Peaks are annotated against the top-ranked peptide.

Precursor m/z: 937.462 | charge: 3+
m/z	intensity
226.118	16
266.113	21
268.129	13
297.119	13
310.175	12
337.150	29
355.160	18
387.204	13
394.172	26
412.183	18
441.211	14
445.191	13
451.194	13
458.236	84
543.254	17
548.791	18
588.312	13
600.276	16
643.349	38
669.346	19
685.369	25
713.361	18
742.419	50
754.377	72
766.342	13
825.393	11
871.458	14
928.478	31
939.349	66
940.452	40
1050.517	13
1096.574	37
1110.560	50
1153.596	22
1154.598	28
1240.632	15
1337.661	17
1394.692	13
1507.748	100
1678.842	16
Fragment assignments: int(GPA) (226.118); b3-H2O (297.119); int(PAGE) (355.160); int(EQGP) (412.183); y4-NH3 (441.211); b5-H2O (451.194); y4 (458.236); y11(2+) (548.791); y6 (643.349); y14(2+) (669.346); y7 (742.419); y8 (871.458); y9 (928.478); y11 (1096.574); y12 (1153.596); y12 M+1 (1154.598); y13 (1240.632); y14 (1337.661); y15 (1394.692)
Assignment: GEQGPPGPPGFQGLPGPSGPAGEVGKPGER
Match probability: 0.90
Runners-up: none
PTMs: none
Molecular formula: C123H188N36O40
Calculated mass: 2809.3784 Da
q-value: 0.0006
Protein's organism: Homo sapiens
Observed mass: 2809.364 Da
Residues whose order the peaks leave open: G1-P15, P20-A21, G25-K26, P27-R30

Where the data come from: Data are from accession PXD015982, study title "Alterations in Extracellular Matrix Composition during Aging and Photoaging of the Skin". Derived from Homo sapiens. The proteins had been digested by trypsin. The instrument in this experiment was LTQ Orbitrap Velos.